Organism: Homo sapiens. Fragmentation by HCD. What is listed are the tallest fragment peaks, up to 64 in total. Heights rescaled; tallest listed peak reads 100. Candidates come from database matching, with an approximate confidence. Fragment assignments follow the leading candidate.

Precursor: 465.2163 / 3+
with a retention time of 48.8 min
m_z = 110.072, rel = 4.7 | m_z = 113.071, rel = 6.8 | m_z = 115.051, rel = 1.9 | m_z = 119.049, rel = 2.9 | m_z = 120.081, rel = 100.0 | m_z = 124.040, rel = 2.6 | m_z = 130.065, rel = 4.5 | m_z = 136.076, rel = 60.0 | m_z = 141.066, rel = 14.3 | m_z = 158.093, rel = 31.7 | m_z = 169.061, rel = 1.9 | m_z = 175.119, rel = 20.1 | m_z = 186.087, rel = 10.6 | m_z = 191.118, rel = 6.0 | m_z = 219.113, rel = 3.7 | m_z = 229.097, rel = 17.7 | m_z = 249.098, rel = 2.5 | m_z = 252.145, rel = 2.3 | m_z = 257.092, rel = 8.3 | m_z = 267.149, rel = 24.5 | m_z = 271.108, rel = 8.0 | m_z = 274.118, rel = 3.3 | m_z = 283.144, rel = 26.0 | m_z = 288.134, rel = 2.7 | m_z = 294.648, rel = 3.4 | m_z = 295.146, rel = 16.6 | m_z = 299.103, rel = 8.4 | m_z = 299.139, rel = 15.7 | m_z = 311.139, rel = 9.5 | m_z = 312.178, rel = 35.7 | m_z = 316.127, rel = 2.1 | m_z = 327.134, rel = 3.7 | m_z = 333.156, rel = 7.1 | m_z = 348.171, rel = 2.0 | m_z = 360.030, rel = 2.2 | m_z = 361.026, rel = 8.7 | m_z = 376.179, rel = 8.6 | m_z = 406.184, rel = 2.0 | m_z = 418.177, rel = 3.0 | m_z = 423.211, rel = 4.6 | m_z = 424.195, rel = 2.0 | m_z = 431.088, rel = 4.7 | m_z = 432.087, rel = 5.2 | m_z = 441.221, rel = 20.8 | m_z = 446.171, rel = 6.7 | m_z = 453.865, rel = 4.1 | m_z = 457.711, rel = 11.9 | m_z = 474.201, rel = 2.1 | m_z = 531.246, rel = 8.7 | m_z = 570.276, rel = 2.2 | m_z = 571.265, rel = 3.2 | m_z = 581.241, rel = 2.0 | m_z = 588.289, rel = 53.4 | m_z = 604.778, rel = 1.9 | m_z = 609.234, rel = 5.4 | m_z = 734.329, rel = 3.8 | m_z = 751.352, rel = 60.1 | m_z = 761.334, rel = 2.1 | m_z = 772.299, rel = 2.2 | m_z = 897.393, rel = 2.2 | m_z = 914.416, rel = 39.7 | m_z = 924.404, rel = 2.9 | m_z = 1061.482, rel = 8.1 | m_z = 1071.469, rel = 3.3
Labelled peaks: 175.119 y(1) +R; 312.178 y(2) +H; 441.221 y(3) +E; 588.289 y(4) +F; 294.648 y(4)^2; 751.352 y(5) +Y; 376.179 y(5)^2; 914.416 y(6) +Y; 457.711 y(6)^2; 1061.482 y(7) +F; 531.246 y(7)^2; 604.778 y(8)^2 +F; 186.087 b(2) +NA; 333.156 b(3) +F; 423.211 y(3)-H2O; 424.195 y(3)-NH3; 570.276 y(4)-H2O; 571.265 y(4)-NH3; 734.329 y(5)-NH3; 897.393 y(6)-NH3; 169.061 b(2)-NH3; 316.127 b(3)-NH3; 158.093 a(2); 191.118 internal AF-CO; 219.113 internal AF; 267.149 internal FF-CO; 283.144 internal FY-CO; 295.146 internal FF; 299.139 internal YY-CO; 311.139 internal FY; 327.134 internal YY; 474.201 internal FYY; 110.072 imm H; 120.081 imm F; 136.076 imm Y
Top candidate: NAFFYYFEHR (99%)
Modified residues: none; Theoretical neutral mass: 1392.6251 Da; Mass error: +1.4 ppm; Explained intensity: 81%; Cleavages seen: 8 of 9; Protein's organism: Homo sapiens; Precursor neutral mass: 1392.627 Da